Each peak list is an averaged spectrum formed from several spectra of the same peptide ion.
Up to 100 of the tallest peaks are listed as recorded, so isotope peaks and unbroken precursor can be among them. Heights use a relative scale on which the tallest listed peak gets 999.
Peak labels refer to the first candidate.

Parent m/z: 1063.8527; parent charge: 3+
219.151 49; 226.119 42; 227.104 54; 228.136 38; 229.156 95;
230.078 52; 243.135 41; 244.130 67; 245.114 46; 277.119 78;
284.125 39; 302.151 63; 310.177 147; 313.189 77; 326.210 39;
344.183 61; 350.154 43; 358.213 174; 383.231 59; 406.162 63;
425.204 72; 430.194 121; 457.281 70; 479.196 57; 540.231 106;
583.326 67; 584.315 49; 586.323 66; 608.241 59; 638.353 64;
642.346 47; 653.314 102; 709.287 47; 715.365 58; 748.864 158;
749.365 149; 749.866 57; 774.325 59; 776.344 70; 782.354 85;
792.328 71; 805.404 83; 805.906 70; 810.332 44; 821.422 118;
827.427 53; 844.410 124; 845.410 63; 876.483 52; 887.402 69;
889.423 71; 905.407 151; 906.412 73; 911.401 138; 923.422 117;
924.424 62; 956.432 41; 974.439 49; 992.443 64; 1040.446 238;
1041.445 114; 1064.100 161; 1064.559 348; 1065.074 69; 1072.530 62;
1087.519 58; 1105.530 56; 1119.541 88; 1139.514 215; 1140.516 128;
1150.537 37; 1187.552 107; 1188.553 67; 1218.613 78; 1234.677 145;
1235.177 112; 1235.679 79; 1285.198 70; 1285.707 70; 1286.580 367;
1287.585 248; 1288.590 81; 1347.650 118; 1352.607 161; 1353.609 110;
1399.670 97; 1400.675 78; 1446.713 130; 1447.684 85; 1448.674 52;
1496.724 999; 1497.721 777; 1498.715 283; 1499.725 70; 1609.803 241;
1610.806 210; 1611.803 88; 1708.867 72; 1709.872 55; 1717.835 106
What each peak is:
* 310.177 = y2 +YK
* 425.204 = y3 +D
* 540.231 = y4 +D
* 653.314 = y5 +I
* 782.354 = y6 +E
* 911.401 = y7 +E
* 1040.446 = y8 +E
* 1139.514 = y9 +V
* 1286.580 = y10 +F
* 1399.670 = y11 +I
* 350.154 = b3 +AMF
* 479.196 = b4 +E
* 608.241 = b5 +E
* 709.287 = b6 +T
* 810.332 = b7 +T
* 923.422 = b8 +L
* 1352.607 = b12
* 792.328 = b7-H2O
* 905.407 = b8-H2O
* 992.443 = b9-H2O
* 1105.530 = b10-H2O
* 1447.684 = b13-H2O
* 326.210 = int VLP(ox)
* 406.162 = int FEE
* 430.194 = int SLND
* 906.412 = b8-H2O+i
* 924.424 = b8+i
* 1041.445 = y8+i
* 1140.516 = y9+i
* 1287.585 = y10+i
* 1288.590 = y10+2i
* 1353.609 = b12+i
* 1400.675 = y11+i
* 1448.674 = b13-H2O+i
Putative IDs:
1. AMFEETTLSLNDLVLP(ox)IFVEEEIDDYK, moderate
2. AM(ox)FEETTLSLNDLVLPIFVEEEIDDYK, very low
Too few site-determining ions to place the modification firmly.
Protein: Delta-aminolevulinic acid dehydratase (hemB, P0ACB2)

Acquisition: Species of origin: Escherichia coli. Peptides were fragmented with HCD.